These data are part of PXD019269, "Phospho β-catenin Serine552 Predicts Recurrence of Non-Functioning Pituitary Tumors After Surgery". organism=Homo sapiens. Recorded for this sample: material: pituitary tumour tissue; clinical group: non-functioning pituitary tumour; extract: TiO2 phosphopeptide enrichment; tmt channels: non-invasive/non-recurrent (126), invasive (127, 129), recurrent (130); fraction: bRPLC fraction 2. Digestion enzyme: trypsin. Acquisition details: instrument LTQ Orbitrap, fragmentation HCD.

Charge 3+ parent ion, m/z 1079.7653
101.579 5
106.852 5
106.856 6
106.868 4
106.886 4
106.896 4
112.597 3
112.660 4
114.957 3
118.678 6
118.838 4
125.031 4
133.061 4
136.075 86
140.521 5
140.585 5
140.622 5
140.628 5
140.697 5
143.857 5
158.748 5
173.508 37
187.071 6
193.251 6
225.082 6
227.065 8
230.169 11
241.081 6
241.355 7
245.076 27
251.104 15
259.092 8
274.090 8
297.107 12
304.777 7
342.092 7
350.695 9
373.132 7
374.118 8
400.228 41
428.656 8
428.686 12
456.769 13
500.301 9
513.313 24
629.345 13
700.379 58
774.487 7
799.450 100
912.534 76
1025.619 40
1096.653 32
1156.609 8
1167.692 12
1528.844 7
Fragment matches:
136.075 → imm Y
227.065 → int. ED-H2O
230.169 → cleaved tag
241.081 → int. EE-H2O
245.076 → int. ED
259.092 → int. EE
297.107 → y2
373.132 → int. ENE
374.118 → int. EED
500.301 → b3
629.345 → b4
700.379 → b5
799.450 → b6
912.534 → b7
1025.619 → b8
1096.653 → b9
1167.692 → b10
ID: (tmt)-AAQEAVLLAAENEES(ph)EEDEDEEDDYD
Estimated confidence: 0.80
Also possible: (tmt)-AAQEAVLLAAENEESEEDEDEEDDY(ph)D (confidence 0.10)
Protein match: Radial spoke head protein 4 homolog A (RSPH4A, Q5TD94)
Precursor neutral mass: 3236.274 Da